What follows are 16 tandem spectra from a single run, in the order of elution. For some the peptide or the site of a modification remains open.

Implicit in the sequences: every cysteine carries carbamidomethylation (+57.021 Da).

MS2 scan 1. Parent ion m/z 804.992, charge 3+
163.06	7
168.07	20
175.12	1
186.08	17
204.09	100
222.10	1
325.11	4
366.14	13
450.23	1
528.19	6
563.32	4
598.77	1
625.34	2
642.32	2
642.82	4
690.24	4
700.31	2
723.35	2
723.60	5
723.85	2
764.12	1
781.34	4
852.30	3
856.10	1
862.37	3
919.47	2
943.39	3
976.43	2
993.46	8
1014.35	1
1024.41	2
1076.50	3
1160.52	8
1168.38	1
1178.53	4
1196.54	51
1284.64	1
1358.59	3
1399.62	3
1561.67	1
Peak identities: 168.07 (ox HexNAc-2H2O) | 175.12 (y1) | 186.08 (ox HexNAc-H2O) | 204.09 (ox HexNAc) | 366.14 (ox HexHexNAc) | 450.23 (y4) | 528.19 (ox Hex2HexNAc) | 563.32 (y5) | 598.77 (Y1 2+) | 700.31 (Y2 2+) | 781.34 (Y3 2+) | 862.37 (Y4 2+) | 943.39 (Y5 2+) | 993.46 (Y0) | 1196.54 (Y1) | 1399.62 (Y2) | 1561.67 (Y3)
Potential peptides: {"N[+1419.5022]NSDISSTR": "90%"}
Bonds covered: 3 of 8 | Precursor neutral mass: 2411.954 Da

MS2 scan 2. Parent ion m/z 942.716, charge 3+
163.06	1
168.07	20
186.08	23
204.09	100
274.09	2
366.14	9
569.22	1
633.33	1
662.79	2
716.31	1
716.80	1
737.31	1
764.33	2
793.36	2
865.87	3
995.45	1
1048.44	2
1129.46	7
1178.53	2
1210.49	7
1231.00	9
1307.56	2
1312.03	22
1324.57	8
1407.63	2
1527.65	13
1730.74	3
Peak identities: 168.07 (ox HexNAc-2H2O) | 186.08 (ox HexNAc-H2O) | 204.09 (ox HexNAc) | 366.14 (ox HexHexNAc) | 633.33 (y5) | 662.79 (Y0 2+) | 764.33 (Y1 2+) | 793.36 (y6) | 865.87 (Y2 2+) | 995.45 (y8) | 1324.57 (Y0) | 1527.65 (Y1) | 1730.74 (Y2)
Potential peptides: {"N[+1501.5553]GSAAMCHFTTK": "90%"}
Bonds covered: 3 of 11 | Precursor neutral mass: 2825.126 Da

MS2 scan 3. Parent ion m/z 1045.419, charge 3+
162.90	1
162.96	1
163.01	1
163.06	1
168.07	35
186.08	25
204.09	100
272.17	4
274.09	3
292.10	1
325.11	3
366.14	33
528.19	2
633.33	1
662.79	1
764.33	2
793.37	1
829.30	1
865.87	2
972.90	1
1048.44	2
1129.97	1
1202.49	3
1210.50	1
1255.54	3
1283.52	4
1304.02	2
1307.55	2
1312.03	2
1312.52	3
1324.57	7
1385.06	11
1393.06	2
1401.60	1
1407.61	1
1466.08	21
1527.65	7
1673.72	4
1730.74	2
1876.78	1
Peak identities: 168.07 (ox HexNAc-2H2O) | 186.08 (ox HexNAc-H2O) | 204.09 (ox HexNAc) | 366.14 (ox HexHexNAc) | 528.19 (ox Hex2HexNAc) | 633.33 (y5) | 662.79 (Y0 2+) | 764.33 (Y1 2+) | 793.37 (y6) | 829.30 (b8) | 865.87 (Y2 2+) | 1324.57 (Y0) | 1527.65 (Y1) | 1673.72 (Y1+Fuc) | 1730.74 (Y2) | 1876.78 (Y2+Fuc)
Potential peptides: {"NGSAAMCHFTTK plus an N-glycan near 1810 Da; its composition is open": "90%"}
Precursor neutral mass: 3133.235 Da

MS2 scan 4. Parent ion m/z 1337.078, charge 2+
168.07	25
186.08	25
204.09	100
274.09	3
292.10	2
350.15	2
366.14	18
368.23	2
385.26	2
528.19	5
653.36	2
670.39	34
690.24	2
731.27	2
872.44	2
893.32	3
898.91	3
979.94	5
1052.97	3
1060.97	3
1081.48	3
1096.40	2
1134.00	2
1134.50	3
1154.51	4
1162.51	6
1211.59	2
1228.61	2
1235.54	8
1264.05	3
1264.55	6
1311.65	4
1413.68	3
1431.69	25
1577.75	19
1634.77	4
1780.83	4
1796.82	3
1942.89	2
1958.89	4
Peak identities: 168.07 (ox HexNAc-2H2O) | 186.08 (ox HexNAc-H2O) | 204.09 (ox HexNAc) | 366.14 (ox HexHexNAc) | 368.23 (y3-NH3) | 385.26 (y3) | 528.19 (ox Hex2HexNAc) | 653.36 (y6-NH3) | 670.39 (y6) | 872.44 (y8) | 898.91 (Y3 2+) | 979.94 (Y4 2+) | 1060.97 (Y5 2+) | 1228.61 (Y0) | 1431.69 (Y1) | 1577.75 (Y1+Fuc) | 1634.77 (Y2) | 1780.83 (Y2+Fuc) | 1796.82 (Y3) | 1958.89 (Y4)
Potential peptides: {"ENISDPTSPLR plus an N-glycan near 1445 Da; its composition is open": "90%"}
Precursor neutral mass: 2672.141 Da

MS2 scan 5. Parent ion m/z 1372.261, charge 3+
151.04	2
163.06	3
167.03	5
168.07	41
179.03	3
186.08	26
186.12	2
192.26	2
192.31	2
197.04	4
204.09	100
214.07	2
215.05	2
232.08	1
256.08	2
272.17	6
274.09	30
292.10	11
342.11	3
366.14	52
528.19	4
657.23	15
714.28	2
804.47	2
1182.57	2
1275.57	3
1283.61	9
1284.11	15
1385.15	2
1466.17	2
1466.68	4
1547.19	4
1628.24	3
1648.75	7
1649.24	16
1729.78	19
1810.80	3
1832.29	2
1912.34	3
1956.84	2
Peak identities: none
Potential peptides: unknown
Precursor neutral mass: 4113.761 Da

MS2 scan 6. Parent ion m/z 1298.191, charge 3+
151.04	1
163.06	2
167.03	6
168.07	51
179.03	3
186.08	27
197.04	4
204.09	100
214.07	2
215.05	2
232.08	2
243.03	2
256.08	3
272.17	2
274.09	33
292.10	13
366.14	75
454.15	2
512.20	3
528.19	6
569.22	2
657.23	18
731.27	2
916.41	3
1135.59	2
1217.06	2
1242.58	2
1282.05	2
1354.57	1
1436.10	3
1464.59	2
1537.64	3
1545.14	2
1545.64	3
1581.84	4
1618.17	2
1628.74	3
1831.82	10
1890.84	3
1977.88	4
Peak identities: none
Potential peptides: not identified
Precursor neutral mass: 3891.551 Da

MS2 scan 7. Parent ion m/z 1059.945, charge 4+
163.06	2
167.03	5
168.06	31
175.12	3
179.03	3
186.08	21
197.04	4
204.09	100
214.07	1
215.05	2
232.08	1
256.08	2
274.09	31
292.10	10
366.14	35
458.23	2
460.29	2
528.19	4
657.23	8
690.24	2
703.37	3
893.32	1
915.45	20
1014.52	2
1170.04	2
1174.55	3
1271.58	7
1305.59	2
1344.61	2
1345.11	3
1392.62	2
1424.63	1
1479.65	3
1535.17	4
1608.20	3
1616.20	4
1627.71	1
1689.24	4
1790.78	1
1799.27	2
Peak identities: 168.06 (ox HexNAc-2H2O) | 175.12 (y1) | 186.08 (ox HexNAc-H2O) | 204.09 (ox HexNAc) | 274.09 (ox NeuAc-H2O) | 292.10 (ox NeuAc) | 366.14 (ox HexHexNAc) | 458.23 (y8 2+) | 460.29 (y4) | 528.19 (ox Hex2HexNAc) | 657.23 (ox HexHexNAcNeuAc) | 703.37 (y6) | 915.45 (y8) | 1014.52 (y9) | 1170.04 (Y0 2+) | 1174.55 (y10) | 1271.58 (Y1 2+) | 1305.59 (y11) | 1344.61 (Y1+Fuc 2+) | 1345.11 (Y1+Fuc 2+ M+1) | 1392.62 (y12) | 1424.63 (b13) | 1479.65 (y13) | 1535.17 (Y4 2+) | 1616.20 (Y5 2+)
Potential peptides: {"GLTFQQN[+1897.6821]ASSMCVPDQDTAIR": "90%"}
Bonds covered: 9 of 20 | Precursor neutral mass: 4235.751 Da

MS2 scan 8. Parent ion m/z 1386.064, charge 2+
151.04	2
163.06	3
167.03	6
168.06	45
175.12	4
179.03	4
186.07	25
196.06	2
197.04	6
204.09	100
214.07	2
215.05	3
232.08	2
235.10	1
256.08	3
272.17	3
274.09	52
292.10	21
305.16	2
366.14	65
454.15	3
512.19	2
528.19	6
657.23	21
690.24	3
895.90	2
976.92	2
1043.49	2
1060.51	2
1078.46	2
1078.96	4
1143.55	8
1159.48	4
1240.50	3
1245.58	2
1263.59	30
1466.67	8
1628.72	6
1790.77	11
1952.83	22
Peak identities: none
Potential peptides: no peptide assigned
Precursor neutral mass: 2770.113 Da

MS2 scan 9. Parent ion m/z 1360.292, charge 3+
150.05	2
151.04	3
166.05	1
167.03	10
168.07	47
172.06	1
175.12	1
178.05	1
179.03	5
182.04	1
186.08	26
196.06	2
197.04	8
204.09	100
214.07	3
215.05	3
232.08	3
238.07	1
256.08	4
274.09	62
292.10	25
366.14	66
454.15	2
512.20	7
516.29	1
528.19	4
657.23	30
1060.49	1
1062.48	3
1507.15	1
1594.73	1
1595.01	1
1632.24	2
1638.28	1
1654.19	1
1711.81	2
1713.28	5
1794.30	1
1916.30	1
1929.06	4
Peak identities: none
Potential peptides: unidentified
Precursor neutral mass: 4077.854 Da

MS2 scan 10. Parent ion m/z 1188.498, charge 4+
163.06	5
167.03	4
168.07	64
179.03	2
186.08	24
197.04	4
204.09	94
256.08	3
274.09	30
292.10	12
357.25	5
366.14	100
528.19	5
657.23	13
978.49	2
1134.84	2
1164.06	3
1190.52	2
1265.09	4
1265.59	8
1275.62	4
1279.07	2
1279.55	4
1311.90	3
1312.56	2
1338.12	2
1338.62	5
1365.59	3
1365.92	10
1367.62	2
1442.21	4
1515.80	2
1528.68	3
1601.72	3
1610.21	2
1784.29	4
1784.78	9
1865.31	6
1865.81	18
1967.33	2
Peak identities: none
Potential peptides: no reliable match
Precursor neutral mass: 4749.963 Da

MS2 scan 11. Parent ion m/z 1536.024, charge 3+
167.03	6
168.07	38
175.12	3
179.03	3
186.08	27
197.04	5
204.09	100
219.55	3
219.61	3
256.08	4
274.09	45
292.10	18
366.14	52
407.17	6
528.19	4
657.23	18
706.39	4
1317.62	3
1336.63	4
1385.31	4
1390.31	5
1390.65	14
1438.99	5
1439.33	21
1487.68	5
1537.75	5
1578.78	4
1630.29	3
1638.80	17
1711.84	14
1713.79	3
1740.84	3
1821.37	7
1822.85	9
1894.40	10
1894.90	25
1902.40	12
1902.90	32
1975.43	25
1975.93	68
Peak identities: none
Potential peptides: no reliable match
Precursor neutral mass: 4605.050 Da

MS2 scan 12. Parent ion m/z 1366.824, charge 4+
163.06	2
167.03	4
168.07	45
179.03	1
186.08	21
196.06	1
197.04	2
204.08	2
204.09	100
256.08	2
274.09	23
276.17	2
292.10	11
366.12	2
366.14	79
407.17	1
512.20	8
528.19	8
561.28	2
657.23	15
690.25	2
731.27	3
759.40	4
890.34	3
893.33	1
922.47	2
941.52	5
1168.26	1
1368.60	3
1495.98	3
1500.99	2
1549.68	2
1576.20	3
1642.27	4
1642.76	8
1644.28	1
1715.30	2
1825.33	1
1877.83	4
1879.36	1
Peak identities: none
Potential peptides: not identified
Precursor neutral mass: 5463.267 Da

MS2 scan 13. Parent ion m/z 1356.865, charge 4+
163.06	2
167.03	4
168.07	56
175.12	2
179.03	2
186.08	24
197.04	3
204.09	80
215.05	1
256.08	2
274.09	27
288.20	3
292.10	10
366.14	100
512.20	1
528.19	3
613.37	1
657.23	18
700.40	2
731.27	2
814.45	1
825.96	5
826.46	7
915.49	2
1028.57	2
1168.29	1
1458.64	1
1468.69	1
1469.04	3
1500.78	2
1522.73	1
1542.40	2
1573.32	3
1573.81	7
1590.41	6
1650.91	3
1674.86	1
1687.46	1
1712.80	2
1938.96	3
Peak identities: 168.07 (ox HexNAc-2H2O) | 175.12 (y1) | 186.08 (ox HexNAc-H2O) | 204.09 (ox HexNAc) | 274.09 (ox NeuAc-H2O) | 288.20 (y2) | 292.10 (ox NeuAc) | 366.14 (ox HexHexNAc) | 512.20 (ox HexHexNAcFuc) | 528.19 (ox Hex2HexNAc) | 613.37 (y5) | 657.23 (ox HexHexNAcNeuAc) | 700.40 (y6) | 814.45 (y7) | 825.96 (y15 2+) | 826.46 (y15 2+ M+1) | 915.49 (y8) | 1028.57 (y9) | 1573.32 (Y1+Fuc 2+) | 1573.81 (Y1+Fuc 2+ M+1) | 1650.91 (y15) | 1674.86 (Y2+Fuc 2+)
Potential peptides: {"RSN[+2627.9465]YTPITNVPPEVTVLTNSPVELR": "90%"}
Bonds covered: 8 of 24 | Precursor neutral mass: 5423.431 Da

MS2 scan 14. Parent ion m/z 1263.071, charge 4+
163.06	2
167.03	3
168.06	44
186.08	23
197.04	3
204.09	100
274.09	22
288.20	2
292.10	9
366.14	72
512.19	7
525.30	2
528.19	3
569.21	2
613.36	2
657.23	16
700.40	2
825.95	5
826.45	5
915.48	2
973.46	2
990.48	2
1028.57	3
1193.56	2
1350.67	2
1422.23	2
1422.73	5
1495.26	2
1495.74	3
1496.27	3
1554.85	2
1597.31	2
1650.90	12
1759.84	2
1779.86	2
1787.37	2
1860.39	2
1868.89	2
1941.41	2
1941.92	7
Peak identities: 168.06 (ox HexNAc-2H2O) | 186.08 (ox HexNAc-H2O) | 204.09 (ox HexNAc) | 274.09 (ox NeuAc-H2O) | 288.20 (y2) | 292.10 (ox NeuAc) | 366.14 (ox HexHexNAc) | 512.19 (ox HexHexNAcFuc) | 525.30 (PITNV internal) | 528.19 (ox Hex2HexNAc) | 613.36 (y5) | 657.23 (ox HexHexNAcNeuAc) | 700.40 (y6) | 825.95 (y15 2+) | 826.45 (y15 2+ M+1) | 915.48 (y8) | 973.46 (b9-NH3) | 990.48 (b9) | 1028.57 (y9) | 1422.23 (Y1 2+) | 1422.73 (Y1 2+ M+1) | 1495.26 (Y1+Fuc 2+) | 1495.74 (b14-H2O) | 1650.90 (y15)
Potential peptides: {"SNYTPITNVPPEVTVLTNSPVELR plus an N-glycan near 2409 Da; its composition is open": "90%"}
Precursor neutral mass: 5048.255 Da

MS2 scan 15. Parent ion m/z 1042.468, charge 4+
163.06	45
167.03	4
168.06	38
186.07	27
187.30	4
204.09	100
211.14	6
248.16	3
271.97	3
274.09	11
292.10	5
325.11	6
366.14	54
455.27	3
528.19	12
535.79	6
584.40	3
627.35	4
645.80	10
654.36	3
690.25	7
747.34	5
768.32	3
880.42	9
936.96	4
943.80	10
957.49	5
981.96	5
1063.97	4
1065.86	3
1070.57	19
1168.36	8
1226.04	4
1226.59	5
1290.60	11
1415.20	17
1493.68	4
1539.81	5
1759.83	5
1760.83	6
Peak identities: 168.06 (ox HexNAc-2H2O) | 186.07 (ox HexNAc-H2O) | 204.09 (ox HexNAc) | 211.14 (PL internal) | 248.16 (y2) | 366.14 (ox HexHexNAc) | 455.27 (PLLM internal) | 528.19 (ox Hex2HexNAc) | 627.35 (b6) | 654.36 (PLLMQA internal) | 880.42 (Y5 4+) | 943.80 (Y1 3+) | 957.49 (b9) | 1070.57 (b10) | 1415.20 (Y1 2+) | 1539.81 (b15) | 1759.83 (Y5 2+)
Potential peptides: {"MATPLLMQALPMGALPQGPM[+15.9949]QNATK carrying about 1541 Da of N-glycan of unsettled composition": "90%"}
Precursor neutral mass: 4165.843 Da

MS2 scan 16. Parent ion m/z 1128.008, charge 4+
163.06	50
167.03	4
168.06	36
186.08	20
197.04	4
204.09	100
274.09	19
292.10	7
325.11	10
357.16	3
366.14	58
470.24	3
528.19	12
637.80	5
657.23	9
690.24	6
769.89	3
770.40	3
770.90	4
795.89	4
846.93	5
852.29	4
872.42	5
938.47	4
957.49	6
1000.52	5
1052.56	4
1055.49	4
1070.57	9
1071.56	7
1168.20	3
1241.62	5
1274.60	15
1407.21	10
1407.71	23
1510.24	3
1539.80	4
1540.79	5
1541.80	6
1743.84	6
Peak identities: none
Potential peptides: not identified
Precursor neutral mass: 4508.003 Da

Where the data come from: Proteins were cut into peptides with trypsin. Which fragmentation method? HCD.